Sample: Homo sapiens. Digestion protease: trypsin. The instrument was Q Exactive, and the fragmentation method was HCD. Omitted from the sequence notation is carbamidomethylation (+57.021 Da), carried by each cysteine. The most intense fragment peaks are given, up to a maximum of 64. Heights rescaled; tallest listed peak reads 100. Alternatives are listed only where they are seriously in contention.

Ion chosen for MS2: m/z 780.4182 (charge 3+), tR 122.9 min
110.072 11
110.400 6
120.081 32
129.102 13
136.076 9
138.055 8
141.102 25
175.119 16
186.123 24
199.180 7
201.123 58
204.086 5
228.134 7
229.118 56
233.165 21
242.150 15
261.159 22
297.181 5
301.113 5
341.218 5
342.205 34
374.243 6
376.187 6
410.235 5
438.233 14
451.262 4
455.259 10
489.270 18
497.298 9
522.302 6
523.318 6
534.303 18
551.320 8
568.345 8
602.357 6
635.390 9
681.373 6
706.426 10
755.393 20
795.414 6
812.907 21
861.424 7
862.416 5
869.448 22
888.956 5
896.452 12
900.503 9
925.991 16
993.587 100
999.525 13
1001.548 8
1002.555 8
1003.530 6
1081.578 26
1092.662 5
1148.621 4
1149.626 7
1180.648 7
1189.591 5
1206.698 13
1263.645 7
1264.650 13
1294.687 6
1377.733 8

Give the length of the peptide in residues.
Residue count: 21.

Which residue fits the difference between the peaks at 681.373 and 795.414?
Spacing 114.041 -> asparagine (N), residue mass 114.043.

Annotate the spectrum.
175.119 → y_1 +R
534.303 → y_4 +PYV
681.373 → y_5 +F
795.414 → y_6 +N
1081.578 → y_9 +GKT
1180.648 → y_10 +V
1294.687 → y_11 +N
755.393 → y_14^2 +GSA
812.907 → y_15^2 +D
869.448 → y_16^2 +L
925.991 → y_17^2 +L
999.525 → y_18^2 +F
229.118 → b_2 +DI
342.205 → b_3 +I
489.270 → b_4 +F
602.357 → b_5 +L
201.123 → a_2
186.123 → GK internal
233.165 → IF-CO internal
261.159 → IF internal
374.243 → IIF internal
120.081 → immonium F
136.076 → immonium Y

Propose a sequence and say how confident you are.
DIIFLLDGSANVGKTNFPYVR
Estimated confidence: 99%
Probable co-eluting peptide: GALINVPPPFLGLPR, 2+, precursor 780.97. Ions: b_3 242.150, b_6 568.345, y_9 993.587, y_10 1092.662, y_11 1206.698